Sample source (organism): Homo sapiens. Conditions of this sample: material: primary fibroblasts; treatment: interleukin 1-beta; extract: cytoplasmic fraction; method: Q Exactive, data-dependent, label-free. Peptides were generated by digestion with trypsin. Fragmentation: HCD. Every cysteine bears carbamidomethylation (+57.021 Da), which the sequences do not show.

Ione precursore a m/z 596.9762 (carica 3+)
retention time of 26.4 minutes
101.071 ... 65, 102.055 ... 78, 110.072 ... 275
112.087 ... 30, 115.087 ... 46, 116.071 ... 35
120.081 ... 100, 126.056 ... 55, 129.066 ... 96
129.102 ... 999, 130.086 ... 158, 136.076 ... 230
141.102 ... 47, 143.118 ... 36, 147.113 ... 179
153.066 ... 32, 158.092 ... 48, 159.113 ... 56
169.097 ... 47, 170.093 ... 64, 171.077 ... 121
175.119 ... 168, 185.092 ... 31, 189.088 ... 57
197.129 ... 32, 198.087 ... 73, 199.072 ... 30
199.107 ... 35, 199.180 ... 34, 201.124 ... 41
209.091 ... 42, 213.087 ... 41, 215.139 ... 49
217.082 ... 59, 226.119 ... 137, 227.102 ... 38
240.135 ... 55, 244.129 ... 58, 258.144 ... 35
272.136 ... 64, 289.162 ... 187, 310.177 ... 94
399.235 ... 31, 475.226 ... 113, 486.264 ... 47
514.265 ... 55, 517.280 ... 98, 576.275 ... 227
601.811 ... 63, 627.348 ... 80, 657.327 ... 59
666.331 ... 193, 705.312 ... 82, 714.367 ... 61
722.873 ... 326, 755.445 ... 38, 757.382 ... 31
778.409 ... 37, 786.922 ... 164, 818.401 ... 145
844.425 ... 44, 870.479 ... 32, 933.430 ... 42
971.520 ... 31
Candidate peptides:
1. TDKIERIDLETGENR	almost certain
Modified residues: none | Elemental formula: C73H125N23O29 | Precursor error: +3.0 ppm | Intensity explained: 39% | Bonds covered: 11 of 14 | Protein: Prolow-density lipoprotein receptor-related protein 1 (LRP1, Q07954) | Position in protein: 2073-2087
Annotation: {"175.119": "y1", "289.162": "y2", "475.226": "y4", "576.275": "y5", "705.312": "y6", "818.401": "y7", "933.430": "y8", "601.811": "y10^2", "666.331": "y11^2", "722.873": "y12^2", "786.922": "y13^2", "217.082": "b2", "971.520": "b8", "486.264": "b8^2", "158.092": "y1-17", "272.136": "y2-17", "657.327": "y11-18^2", "714.367": "y12-17^2", "778.409": "y13-17^2", "199.072": "b2-18", "189.088": "a2", "399.235": "int IER", "514.265": "int ERID", "102.055": "immonium E", "112.087": "immonium R-17"}